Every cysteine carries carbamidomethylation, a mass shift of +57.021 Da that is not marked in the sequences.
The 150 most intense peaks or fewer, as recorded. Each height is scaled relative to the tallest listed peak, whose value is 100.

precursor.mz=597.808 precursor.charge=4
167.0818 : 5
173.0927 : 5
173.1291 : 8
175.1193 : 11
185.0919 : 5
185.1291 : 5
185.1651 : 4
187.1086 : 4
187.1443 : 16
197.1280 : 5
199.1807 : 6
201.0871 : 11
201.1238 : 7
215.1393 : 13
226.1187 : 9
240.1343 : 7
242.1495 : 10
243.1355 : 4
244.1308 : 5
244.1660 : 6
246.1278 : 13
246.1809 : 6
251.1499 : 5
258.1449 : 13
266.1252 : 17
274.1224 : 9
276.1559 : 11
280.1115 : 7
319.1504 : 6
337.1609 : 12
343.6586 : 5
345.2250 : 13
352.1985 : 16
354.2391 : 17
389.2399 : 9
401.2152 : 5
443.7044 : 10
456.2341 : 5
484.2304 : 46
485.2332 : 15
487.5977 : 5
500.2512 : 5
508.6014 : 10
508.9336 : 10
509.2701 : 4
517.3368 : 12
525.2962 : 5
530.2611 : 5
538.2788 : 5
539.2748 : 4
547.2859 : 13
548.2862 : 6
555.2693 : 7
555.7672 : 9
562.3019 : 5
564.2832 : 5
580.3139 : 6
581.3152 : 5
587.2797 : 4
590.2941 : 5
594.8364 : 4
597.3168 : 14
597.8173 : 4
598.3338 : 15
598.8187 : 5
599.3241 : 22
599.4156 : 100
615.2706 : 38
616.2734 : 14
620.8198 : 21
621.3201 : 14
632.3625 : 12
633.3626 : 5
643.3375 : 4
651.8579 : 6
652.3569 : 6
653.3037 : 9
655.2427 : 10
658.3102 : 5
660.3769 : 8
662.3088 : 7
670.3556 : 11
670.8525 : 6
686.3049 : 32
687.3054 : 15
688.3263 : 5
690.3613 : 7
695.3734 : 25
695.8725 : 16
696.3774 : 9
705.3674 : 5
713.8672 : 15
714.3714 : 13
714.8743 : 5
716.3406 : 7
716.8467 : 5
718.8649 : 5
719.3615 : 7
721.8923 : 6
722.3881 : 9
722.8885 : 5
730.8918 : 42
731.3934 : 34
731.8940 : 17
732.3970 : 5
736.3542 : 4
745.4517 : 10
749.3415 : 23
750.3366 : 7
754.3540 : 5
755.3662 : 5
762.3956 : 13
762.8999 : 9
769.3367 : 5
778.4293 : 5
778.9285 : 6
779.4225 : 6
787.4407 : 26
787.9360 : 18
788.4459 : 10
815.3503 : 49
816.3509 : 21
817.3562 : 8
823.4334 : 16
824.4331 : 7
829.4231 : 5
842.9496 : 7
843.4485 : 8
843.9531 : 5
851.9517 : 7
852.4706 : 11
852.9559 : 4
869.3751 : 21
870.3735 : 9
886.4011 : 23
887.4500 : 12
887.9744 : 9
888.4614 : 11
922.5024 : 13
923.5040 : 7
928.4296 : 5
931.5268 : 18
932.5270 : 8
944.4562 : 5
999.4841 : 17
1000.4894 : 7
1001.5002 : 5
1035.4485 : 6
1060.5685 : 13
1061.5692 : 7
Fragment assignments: 276.1559 y2 +EK, 389.2399 y3 +I, 517.3368 y4 +K, 632.3625 y5 +D, 745.4517 y6 +L, 931.5268 y7 +W, 1060.5685 y8 +E, 594.8364 y9^2 +K, 651.8579 y10^2 +N, 695.3734 y11^2 +S, 730.8918 y12^2 +A, 487.5977 y12^3, 787.4407 y13^2 +L, 525.2962 y13^3, 851.9517 y14^2 +E, 266.1252 b2 +HQ, 337.1609 b3 +A, 484.2304 b4 +F, 615.2706 b5 +M, 686.3049 b6 +A, 343.6586 b6^2, 815.3503 b7 +E, 928.4296 b8 +L, 258.1449 y2-H2O, 643.3375 y10-NH3^2, 721.8923 y12-H2O^2, 778.4293 y13-H2O^2, 778.9285 y13-NH3^2, 842.9496 y14-H2O^2, 843.4485 y14-NH3^2, 319.1504 b3-H2O, 456.2341 a4, 587.2797 a5, 658.3102 a6, 173.0927 int. AE-CO, 185.1291 int. LA, 201.0871 int. AE, 243.1355 int. EL, 244.1308 int. DK, 401.2152 int. ASNK, 485.2332 b4 iso1, 616.2734 b5 iso1, 633.3626 y5 iso1, 652.3569 y10^2 iso1, 687.3054 b6 iso1, 695.8725 y11^2 iso1, 696.3774 y11^2 iso2, 722.3881 y12-H2O^2 iso1, 722.8885 y12-H2O^2 iso2, 731.3934 y12^2 iso1, 731.8940 y12^2 iso2, 732.3970 y12^2 iso3, 787.9360 y13^2 iso1, 816.3509 b7 iso1, 817.3562 b7 iso2, 843.9531 y14-NH3^2 iso1, 932.5270 y7 iso1, 1061.5692 y8 iso1
Shortlist:
  HQAFMAELASNKEWLDKIEK: 99%
Modified residues: none; Molecular formula: C107H166N28O32S; Explained intensity: 45%
Likely interfering peptide: TLHWDTDPSVLQLHSDSDLGR [z=4] - 175.1193 y1, 215.1393 b2, 345.2250 y3, 352.1985 b3, 538.2788 b4, 547.2859 y5, 653.3037 b5, 662.3088 y6, 749.3415 y7, 754.3540 b6, 869.3751 b7, 886.4011 y8, 999.4841 y9

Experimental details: Species in the dataset: Homo sapiens and Mus musculus. The sample: strain: hiPSC-derived induced neurons; material: induced neurons; time: 3 weeks; extract: postsynaptic density fraction. Protein digestion was performed with trypsin. The mass spectrometer used was Q Exactive, with HCD as the fragmentation method.